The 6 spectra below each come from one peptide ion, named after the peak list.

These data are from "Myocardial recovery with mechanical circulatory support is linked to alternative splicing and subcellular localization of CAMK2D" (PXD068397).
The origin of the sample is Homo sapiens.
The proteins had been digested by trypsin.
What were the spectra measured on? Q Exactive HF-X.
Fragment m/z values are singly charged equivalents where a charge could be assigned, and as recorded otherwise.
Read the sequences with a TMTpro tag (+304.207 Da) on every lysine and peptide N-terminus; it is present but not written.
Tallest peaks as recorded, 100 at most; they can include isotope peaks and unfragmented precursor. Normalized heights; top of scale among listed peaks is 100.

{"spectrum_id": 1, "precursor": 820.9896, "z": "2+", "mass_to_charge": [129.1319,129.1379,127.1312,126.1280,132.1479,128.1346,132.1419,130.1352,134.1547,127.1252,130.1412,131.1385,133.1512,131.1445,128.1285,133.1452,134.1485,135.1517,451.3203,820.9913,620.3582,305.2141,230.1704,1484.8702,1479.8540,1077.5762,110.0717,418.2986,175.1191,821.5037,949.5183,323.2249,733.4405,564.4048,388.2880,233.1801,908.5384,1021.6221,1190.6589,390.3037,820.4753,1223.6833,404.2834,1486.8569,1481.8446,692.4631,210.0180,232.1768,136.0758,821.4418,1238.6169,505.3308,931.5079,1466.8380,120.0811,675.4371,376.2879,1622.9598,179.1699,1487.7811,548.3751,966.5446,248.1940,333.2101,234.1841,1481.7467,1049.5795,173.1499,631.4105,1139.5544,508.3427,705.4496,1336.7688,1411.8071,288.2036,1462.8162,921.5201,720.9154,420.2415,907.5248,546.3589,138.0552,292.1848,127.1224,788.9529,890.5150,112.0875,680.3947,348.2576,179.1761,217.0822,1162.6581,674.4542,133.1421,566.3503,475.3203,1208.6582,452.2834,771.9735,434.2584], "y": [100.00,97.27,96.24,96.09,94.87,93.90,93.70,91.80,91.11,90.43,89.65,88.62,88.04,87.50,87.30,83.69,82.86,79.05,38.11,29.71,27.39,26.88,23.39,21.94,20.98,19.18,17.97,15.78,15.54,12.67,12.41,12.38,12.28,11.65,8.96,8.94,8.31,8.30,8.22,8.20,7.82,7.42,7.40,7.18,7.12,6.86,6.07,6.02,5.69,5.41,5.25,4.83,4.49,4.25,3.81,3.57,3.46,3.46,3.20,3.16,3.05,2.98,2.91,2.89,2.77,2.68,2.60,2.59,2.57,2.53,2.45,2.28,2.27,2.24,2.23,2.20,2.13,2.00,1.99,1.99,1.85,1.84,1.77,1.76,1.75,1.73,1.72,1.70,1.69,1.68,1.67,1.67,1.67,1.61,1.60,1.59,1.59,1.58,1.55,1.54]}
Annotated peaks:
- 451.3203: y1
- 564.4048: y2
- 692.4631: y3
- 908.5384: y5
- 1021.6221: y6
- 1223.6833: y8
- 418.2986: b1
- 505.3308: b2
- 620.3582: b3
- 733.4405: b4
- 949.5183: b6
- 1077.5762: b7
- 1190.6589: b8
- 674.4542: y3-H2O
- 675.4371: y3-NH3
- 931.5079: b6-H2O
- 390.3037: a1
- 705.4496: a4
- 921.5201: a6
- 1049.5795: a7
- 1162.6581: a8
- 820.9913: p 2+
- 305.2141: cleaved tag
- 126.1280: reporter
- 127.1224: reporter
- 127.1252: reporter
- 127.1312: reporter
- 128.1285: reporter
- 128.1346: reporter
- 129.1319: reporter
- 129.1379: reporter
- 130.1352: reporter
- 130.1412: reporter
- 131.1385: reporter
- 131.1445: reporter
- 132.1419: reporter
- 132.1479: reporter
- 133.1421: reporter
- 133.1452: reporter
- 133.1512: reporter
- 134.1485: reporter
- 134.1547: reporter
- 135.1517: reporter
Peptide: LSDLSEQLK
Match probability: 99%
Mods: only the fixed ones
Residues the ladder does not order: S5-E6

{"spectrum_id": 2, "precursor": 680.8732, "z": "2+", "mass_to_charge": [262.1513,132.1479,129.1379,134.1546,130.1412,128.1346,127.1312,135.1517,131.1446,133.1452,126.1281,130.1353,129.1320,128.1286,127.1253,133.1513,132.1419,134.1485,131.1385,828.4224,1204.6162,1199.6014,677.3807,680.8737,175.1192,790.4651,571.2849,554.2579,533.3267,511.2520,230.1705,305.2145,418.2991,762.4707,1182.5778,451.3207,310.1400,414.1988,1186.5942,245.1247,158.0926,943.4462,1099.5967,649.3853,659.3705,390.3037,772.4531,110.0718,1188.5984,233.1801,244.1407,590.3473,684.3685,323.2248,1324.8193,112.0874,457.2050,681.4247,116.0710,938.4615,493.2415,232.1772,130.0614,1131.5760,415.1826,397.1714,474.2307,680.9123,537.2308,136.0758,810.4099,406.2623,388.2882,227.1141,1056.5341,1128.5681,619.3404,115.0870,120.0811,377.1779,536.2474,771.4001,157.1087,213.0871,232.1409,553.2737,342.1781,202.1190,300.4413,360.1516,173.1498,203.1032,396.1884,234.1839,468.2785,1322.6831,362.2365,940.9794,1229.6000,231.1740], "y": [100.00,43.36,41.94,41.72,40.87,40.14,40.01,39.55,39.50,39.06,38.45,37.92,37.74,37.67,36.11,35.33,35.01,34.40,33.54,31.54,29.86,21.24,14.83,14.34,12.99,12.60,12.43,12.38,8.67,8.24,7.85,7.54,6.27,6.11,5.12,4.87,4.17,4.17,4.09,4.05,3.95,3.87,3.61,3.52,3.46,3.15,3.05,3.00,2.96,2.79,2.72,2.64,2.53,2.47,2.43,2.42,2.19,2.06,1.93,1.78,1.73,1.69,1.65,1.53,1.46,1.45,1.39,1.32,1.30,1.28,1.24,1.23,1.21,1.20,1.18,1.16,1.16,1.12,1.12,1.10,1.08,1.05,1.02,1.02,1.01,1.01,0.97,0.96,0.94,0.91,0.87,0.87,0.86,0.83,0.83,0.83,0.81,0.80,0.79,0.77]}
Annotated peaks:
- 175.1192: y1
- 262.1513: y2
- 377.1779: y3
- 474.2307: y4
- 571.2849: y5
- 684.3685: y6
- 771.4001: y7
- 828.4224: y8
- 943.4462: y9
- 418.2991: b1
- 533.3267: b2
- 590.3473: b3
- 677.3807: b4
- 790.4651: b5
- 1099.5967: b8
- 157.1087: y1-H2O
- 158.0926: y1-NH3
- 244.1407: y2-H2O
- 245.1247: y2-NH3
- 360.1516: y3-NH3
- 457.2050: y4-NH3
- 553.2737: y5-H2O
- 554.2579: y5-NH3
- 810.4099: y8-H2O
- 659.3705: b4-H2O
- 772.4531: b5-H2O
- 390.3037: a1
- 649.3853: a4
- 762.4707: a5
- 680.8737: p 2+
- 213.0871: PD internal
- 310.1400: PPD internal
- 397.1714: PPDS internal
- 112.0874: imm R-NH3
- 305.2145: cleaved tag
- 126.1281: reporter
- 127.1253: reporter
- 127.1312: reporter
- 128.1286: reporter
- 128.1346: reporter
- 129.1320: reporter
- 129.1379: reporter
- 130.1353: reporter
- 130.1412: reporter
- 131.1385: reporter
- 131.1446: reporter
- 132.1419: reporter
- 132.1479: reporter
- 133.1452: reporter
- 133.1513: reporter
- 134.1485: reporter
- 134.1546: reporter
- 135.1517: reporter
Peptide: LDGSLPPDSR
Match probability: 99%
Mods: only the fixed ones
Residues the ladder does not order: none

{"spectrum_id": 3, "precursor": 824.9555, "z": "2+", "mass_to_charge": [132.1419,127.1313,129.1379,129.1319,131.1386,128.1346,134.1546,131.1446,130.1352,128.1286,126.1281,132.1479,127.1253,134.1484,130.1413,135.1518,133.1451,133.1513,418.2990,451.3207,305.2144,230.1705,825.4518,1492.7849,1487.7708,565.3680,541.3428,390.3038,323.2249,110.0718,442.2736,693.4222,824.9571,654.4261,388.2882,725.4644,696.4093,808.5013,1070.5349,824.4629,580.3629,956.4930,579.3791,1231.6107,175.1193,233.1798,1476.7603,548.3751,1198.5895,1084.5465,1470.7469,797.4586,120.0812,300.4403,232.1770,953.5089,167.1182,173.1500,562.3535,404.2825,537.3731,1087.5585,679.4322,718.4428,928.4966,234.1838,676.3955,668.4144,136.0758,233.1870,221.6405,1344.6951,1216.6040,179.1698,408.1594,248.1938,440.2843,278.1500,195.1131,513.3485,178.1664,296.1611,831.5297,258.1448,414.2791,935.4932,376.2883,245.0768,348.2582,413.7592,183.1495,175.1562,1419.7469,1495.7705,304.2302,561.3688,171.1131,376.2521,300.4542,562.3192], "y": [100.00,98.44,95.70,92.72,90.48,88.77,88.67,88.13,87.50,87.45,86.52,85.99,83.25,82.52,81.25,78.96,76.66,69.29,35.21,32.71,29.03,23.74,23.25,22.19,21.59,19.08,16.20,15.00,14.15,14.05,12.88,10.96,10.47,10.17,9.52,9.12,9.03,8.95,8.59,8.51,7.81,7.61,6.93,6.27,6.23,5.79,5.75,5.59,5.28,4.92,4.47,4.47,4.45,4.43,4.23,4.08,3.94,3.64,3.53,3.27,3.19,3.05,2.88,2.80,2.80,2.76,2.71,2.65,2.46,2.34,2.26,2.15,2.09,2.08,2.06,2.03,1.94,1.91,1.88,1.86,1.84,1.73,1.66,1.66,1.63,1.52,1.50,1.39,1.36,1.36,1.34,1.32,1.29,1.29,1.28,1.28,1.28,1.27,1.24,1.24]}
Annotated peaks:
- 451.3207: y1
- 579.3791: y2
- 693.4222: y3
- 953.5089: y5
- 1084.5465: y6
- 1231.6107: y7
- 418.2990: b1
- 565.3680: b2
- 696.4093: b3
- 956.4930: b5
- 1070.5349: b6
- 1198.5895: b7
- 561.3688: y2-H2O
- 562.3535: y2-NH3
- 676.3955: y3-NH3
- 935.4932: y5-H2O
- 390.3038: a1
- 537.3731: a2
- 668.4144: a3
- 928.4966: a5
- 824.9571: p 2+
- 408.1594: FME internal
- 120.0812: imm F
- 305.2144: cleaved tag
- 126.1281: reporter
- 127.1253: reporter
- 127.1313: reporter
- 128.1286: reporter
- 128.1346: reporter
- 129.1319: reporter
- 129.1379: reporter
- 130.1352: reporter
- 130.1413: reporter
- 131.1386: reporter
- 131.1446: reporter
- 132.1419: reporter
- 132.1479: reporter
- 133.1451: reporter
- 133.1513: reporter
- 134.1484: reporter
- 134.1546: reporter
- 135.1518: reporter
Peptide: LFMEMNQK
Match probability: 99%
Mods: only the fixed ones
Residues the ladder does not order: E4-M5

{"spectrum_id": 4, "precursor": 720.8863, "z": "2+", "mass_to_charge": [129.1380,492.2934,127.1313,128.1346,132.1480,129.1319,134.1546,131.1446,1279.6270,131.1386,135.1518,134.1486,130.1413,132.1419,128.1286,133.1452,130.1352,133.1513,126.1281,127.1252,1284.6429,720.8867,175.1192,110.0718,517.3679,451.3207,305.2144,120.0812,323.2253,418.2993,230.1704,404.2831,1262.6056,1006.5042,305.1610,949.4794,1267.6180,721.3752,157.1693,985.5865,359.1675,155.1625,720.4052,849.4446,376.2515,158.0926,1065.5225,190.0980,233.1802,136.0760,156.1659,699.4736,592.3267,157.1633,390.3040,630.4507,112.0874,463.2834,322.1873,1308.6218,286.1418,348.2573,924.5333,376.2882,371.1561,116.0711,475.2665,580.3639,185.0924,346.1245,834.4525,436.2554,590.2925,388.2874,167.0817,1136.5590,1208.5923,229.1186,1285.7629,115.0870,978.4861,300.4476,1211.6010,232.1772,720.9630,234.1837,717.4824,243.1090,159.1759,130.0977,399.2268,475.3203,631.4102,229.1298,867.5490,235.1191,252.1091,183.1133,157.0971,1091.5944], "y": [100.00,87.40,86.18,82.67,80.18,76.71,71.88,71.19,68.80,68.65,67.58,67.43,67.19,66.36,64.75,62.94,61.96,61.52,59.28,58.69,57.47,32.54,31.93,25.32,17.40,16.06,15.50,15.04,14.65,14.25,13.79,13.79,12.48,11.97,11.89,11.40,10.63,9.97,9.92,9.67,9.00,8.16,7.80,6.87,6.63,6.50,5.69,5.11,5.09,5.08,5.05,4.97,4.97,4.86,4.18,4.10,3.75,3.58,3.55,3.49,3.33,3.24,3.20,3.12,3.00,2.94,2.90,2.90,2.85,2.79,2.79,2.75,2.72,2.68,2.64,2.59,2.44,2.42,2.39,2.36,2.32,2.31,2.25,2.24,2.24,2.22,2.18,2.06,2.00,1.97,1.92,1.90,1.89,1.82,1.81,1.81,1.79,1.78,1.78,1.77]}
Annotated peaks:
- 175.1192: y1
- 322.1873: y2
- 492.2934: y4
- 849.4446: y7
- 978.4861: y8
- 1065.5225: y9
- 376.2515: b1
- 463.2834: b2
- 592.3267: b3
- 834.4525: b5
- 949.4794: b6
- 1006.5042: b7
- 158.0926: y1-NH3
- 305.1610: y2-NH3
- 475.2665: y4-NH3
- 590.2925: y5-NH3
- 348.2573: a1
- 720.8867: p 2+
- 286.1418: LDG internal
- 346.1245: SEE internal
- 399.2268: LDGL internal
- 112.0874: imm R-NH3
- 120.0812: imm F
- 305.2144: cleaved tag
- 126.1281: reporter
- 127.1252: reporter
- 127.1313: reporter
- 128.1286: reporter
- 128.1346: reporter
- 129.1319: reporter
- 129.1380: reporter
- 130.1352: reporter
- 130.1413: reporter
- 131.1386: reporter
- 131.1446: reporter
- 132.1419: reporter
- 132.1480: reporter
- 133.1452: reporter
- 133.1513: reporter
- 134.1486: reporter
- 134.1546: reporter
- 135.1518: reporter
Peptide: ASEELDGLFR
Match probability: 99%
Mods: only the fixed ones
Residues the ladder does not order: E4-L5

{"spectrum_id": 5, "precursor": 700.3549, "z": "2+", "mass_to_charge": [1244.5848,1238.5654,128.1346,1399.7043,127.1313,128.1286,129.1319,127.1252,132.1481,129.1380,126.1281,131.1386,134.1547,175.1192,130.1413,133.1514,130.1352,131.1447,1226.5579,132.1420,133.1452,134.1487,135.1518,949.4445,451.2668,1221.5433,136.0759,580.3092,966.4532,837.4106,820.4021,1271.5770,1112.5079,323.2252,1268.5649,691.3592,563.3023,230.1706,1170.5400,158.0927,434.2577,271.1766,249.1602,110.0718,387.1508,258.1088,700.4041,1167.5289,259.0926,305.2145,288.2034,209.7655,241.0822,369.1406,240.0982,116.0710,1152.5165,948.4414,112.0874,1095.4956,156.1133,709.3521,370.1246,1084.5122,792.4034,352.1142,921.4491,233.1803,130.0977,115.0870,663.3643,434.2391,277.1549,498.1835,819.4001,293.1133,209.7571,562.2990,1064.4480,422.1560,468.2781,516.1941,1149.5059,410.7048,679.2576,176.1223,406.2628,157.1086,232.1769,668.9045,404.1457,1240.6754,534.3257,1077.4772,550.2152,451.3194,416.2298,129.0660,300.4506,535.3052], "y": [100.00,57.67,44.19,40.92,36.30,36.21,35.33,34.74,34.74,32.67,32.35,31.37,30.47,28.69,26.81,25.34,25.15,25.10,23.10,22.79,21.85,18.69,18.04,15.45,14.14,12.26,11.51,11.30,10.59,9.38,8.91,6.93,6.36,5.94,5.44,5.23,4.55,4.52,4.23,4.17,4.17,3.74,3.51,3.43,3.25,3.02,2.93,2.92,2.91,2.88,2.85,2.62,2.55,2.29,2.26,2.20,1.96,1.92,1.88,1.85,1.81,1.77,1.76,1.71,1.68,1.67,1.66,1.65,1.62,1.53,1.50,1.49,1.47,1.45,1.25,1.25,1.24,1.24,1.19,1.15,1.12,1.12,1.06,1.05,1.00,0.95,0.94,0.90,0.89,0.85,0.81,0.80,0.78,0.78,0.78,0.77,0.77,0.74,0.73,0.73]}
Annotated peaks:
- 175.1192: y1
- 288.2034: y2
- 451.2668: y3
- 580.3092: y4
- 709.3521: y5
- 837.4106: y6
- 966.4532: y7
- 434.2577: b1
- 563.3023: b2
- 691.3592: b3
- 820.4021: b4
- 949.4445: b5
- 1112.5079: b6
- 157.1086: y1-H2O
- 158.0927: y1-NH3
- 271.1766: y2-NH3
- 434.2391: y3-NH3
- 562.2990: y4-H2O
- 819.4001: y6-H2O
- 948.4414: y7-H2O
- 406.2628: a1
- 535.3052: a2
- 663.3643: a3
- 792.4034: a4
- 921.4491: a5
- 1084.5122: a6
- 1399.7043: p
- 369.1406: EQE-H2O internal
- 387.1508: EQE internal
- 404.1457: EEY-H2O internal
- 422.1560: EEY internal
- 516.1941: EQEE internal
- 550.2152: QEEY internal
- 112.0874: imm R-NH3
- 136.0759: imm Y
- 305.2145: cleaved tag
- 126.1281: reporter
- 127.1252: reporter
- 127.1313: reporter
- 128.1286: reporter
- 128.1346: reporter
- 129.1319: reporter
- 129.1380: reporter
- 130.1352: reporter
- 130.1413: reporter
- 131.1386: reporter
- 131.1447: reporter
- 132.1420: reporter
- 132.1481: reporter
- 133.1452: reporter
- 133.1514: reporter
- 134.1487: reporter
- 134.1547: reporter
- 135.1518: reporter
- 176.1223: y1 13C
Peptide: EEQEEYIR
Match probability: 99%
Mods: only the fixed ones
Residues the ladder does not order: none

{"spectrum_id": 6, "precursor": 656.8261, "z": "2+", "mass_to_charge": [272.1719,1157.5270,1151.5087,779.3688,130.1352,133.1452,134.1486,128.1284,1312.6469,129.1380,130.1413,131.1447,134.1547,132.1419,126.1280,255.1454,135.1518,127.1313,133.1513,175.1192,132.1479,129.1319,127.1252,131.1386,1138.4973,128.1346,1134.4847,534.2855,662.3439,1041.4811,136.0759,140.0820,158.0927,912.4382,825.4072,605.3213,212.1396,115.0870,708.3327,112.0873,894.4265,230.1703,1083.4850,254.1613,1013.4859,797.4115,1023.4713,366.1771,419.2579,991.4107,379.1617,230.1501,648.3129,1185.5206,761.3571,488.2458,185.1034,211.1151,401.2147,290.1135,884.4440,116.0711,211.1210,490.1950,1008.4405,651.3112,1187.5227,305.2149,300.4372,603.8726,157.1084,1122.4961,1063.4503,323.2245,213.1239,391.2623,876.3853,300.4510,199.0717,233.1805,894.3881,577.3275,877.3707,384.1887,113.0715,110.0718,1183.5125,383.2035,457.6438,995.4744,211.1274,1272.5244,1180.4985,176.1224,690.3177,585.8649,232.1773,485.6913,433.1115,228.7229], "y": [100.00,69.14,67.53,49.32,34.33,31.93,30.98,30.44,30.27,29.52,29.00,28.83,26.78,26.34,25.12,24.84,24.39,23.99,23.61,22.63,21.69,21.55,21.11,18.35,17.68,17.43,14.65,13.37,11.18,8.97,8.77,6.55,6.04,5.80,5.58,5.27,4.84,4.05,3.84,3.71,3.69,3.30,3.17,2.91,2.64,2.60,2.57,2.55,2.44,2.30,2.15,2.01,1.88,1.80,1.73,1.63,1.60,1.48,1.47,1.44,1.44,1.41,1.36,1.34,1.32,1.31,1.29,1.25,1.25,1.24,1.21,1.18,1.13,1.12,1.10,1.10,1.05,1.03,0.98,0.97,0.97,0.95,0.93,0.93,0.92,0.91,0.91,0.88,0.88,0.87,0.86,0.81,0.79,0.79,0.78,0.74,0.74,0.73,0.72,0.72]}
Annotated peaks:
- 175.1192: y1
- 272.1719: y2
- 401.2147: y3
- 488.2458: y4
- 651.3112: y5
- 708.3327: y6
- 779.3688: y7
- 894.3881: y8
- 419.2579: b1
- 534.2855: b2
- 605.3213: b3
- 662.3439: b4
- 825.4072: b5
- 912.4382: b6
- 1041.4811: b7
- 157.1084: y1-H2O
- 158.0927: y1-NH3
- 254.1613: y2-H2O
- 255.1454: y2-NH3
- 383.2035: y3-H2O
- 384.1887: y3-NH3
- 690.3177: y6-H2O
- 761.3571: y7-H2O
- 876.3853: y8-H2O
- 877.3707: y8-NH3
- 894.4265: b6-H2O
- 1023.4713: b7-H2O
- 391.2623: a1
- 577.3275: a3
- 797.4115: a5
- 884.4440: a6
- 1013.4859: a7
- 648.3129: p-NH3 2+
- 1312.6469: p
- 379.1617: AGYS internal
- 112.0873: imm R-NH3
- 136.0759: imm Y
- 305.2149: cleaved tag
- 126.1280: reporter
- 127.1252: reporter
- 127.1313: reporter
- 128.1284: reporter
- 128.1346: reporter
- 129.1319: reporter
- 129.1380: reporter
- 130.1352: reporter
- 130.1413: reporter
- 131.1386: reporter
- 131.1447: reporter
- 132.1419: reporter
- 132.1479: reporter
- 133.1452: reporter
- 133.1513: reporter
- 134.1486: reporter
- 134.1547: reporter
- 135.1518: reporter
- 176.1224: y1 13C
Peptide: NDAGYSEPR
Match probability: 99%
Mods: only the fixed ones
Residues the ladder does not order: none